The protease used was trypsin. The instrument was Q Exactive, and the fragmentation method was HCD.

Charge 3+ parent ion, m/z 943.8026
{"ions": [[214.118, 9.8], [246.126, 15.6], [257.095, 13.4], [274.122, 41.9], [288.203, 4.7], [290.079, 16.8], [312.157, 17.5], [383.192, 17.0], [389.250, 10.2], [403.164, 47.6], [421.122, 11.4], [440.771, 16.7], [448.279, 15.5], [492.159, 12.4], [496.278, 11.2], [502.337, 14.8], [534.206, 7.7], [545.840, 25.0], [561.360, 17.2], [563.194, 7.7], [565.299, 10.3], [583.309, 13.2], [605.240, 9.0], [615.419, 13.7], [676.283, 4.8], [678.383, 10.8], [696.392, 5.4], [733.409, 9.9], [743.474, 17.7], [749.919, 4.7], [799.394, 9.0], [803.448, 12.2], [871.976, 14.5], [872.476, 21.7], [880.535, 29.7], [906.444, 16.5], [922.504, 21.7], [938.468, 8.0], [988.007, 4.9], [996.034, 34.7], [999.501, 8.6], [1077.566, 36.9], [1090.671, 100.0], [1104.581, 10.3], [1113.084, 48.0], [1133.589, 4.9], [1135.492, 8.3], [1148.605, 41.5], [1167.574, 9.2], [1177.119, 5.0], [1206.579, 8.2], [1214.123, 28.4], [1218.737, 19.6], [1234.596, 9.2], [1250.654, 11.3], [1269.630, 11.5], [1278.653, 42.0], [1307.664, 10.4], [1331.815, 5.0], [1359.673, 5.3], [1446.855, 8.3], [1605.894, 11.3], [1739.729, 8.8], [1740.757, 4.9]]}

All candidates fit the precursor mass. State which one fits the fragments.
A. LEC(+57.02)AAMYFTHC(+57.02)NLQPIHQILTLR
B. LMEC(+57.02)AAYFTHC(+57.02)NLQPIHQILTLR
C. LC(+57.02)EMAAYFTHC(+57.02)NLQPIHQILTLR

LC(+57.02)EMAAYFTHC(+57.02)NLQPIHQILTLR, listed as C. Matches (b and y ions) = 21 for A, 23 for B and 27 for C.

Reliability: very high, 99%
Annotated peaks:
a2	246.13
b2	274.12
y2	288.20
internal-C(+57.02)E	290.08
y3	389.25
b3	403.16
internal-C(+57.02)EM	421.12
y7^2	440.77
internal-C(+57.02)EMA	492.16
y4	502.34
b4	534.21
y9^2	545.84
b5	605.24
y5	615.42
b6	676.28
y6	743.47
y13^2	803.45
y14^2	871.98
y14^2 isotope	872.48
y7	880.54
y15^2	922.50
y16^2	996.03
y17^2	1077.57
y9	1090.67
y18-NH3^2	1104.58
y18^2	1113.08
y19^2	1148.61
y20^2	1214.12
y10	1218.74
y21-H2O^2	1269.63
y21^2	1278.65
y11	1331.82
y13	1605.89
b14	1739.73